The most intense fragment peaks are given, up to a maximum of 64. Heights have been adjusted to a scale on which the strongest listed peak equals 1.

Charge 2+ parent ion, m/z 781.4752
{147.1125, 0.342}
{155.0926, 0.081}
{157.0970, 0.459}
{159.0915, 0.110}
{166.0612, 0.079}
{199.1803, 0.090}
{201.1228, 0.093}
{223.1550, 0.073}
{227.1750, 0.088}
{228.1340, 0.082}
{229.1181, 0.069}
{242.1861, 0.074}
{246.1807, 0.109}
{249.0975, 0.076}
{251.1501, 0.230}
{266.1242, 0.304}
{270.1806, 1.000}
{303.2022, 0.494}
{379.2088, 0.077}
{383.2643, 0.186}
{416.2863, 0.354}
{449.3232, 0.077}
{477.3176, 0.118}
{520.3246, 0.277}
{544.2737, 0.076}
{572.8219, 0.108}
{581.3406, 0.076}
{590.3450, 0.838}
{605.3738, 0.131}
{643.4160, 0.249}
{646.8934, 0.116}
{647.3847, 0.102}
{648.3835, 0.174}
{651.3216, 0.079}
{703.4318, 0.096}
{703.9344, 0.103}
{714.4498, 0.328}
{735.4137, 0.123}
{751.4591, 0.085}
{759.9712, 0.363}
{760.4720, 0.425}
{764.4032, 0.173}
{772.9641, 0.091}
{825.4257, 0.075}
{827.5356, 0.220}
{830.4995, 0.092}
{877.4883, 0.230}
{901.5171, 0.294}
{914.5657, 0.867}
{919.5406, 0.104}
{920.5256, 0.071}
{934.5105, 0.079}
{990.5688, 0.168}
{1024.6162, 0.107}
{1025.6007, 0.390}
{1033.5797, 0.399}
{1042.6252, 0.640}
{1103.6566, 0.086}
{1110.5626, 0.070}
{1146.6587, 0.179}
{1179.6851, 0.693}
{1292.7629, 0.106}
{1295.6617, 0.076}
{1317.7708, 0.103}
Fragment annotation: 147.1125 = y1, 157.0970 = b1, 199.1803 = int(LI-CO), 201.1228 = int(SL), 223.1550 = int(IH-CO), 227.1750 = int(LI), 228.1340 = int(GGI), 242.1861 = a2, 246.1807 = y2, 251.1501 = int(IH), 266.1242 = int(HQ), 270.1806 = b2, 303.2022 = y3, 379.2088 = int(IHQ), 383.2643 = b3, 416.2863 = y4, 520.3246 = b4, 581.3406 = y12-H2O²⁺, 590.3450 = y12²⁺, 643.4160 = y7, 646.8934 = y13²⁺, 648.3835 = b5, 703.4318 = y14²⁺, 703.9344 = y14²⁺ iso1, 714.4498 = y8, 735.4137 = b6, 772.9641 = prec-NH3²⁺, 827.5356 = y9, 901.5171 = b8-H2O, 914.5657 = y10, 919.5406 = b8, 1024.6162 = y11-H2O, 1025.6007 = y11-NH3, 1033.5797 = b10, 1042.6252 = y11, 1146.6587 = b11, 1179.6851 = y12, 1292.7629 = y13
Potential peptides:
- [Carbamyl]-LLIHQSLAGGIIGVK	probable, 85%
Formula: C71H124N20O19 | Precursor mass error: +0.4 ppm | Cleavages seen: 13 of 14 | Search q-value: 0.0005 | Measured neutral mass: 1560.936 Da | Order not shown by the fragments: none

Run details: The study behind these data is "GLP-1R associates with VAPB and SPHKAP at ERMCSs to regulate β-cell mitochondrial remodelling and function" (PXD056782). organism=Rattus norvegicus. The study asks how the activated GLP-1 receptor in pancreatic beta cells links to mitochondrial remodelling. Anti-FLAG co-immunoprecipitates from rat INS-1 832/3 cells stably expressing SNAP/FLAG-tagged human GLP-1R were analysed by label-free LC-MS/MS to define receptor interactors under vehicle versus brief agonist stimulation. Experimental condition: material: beta cell line (insulinoma cells); extract: anti-FLAG co-immunoprecipitate, on-bead tryptic digest. Proteolysis was carried out with trypsin. How were the spectra acquired? On Q Exactive, using HCD.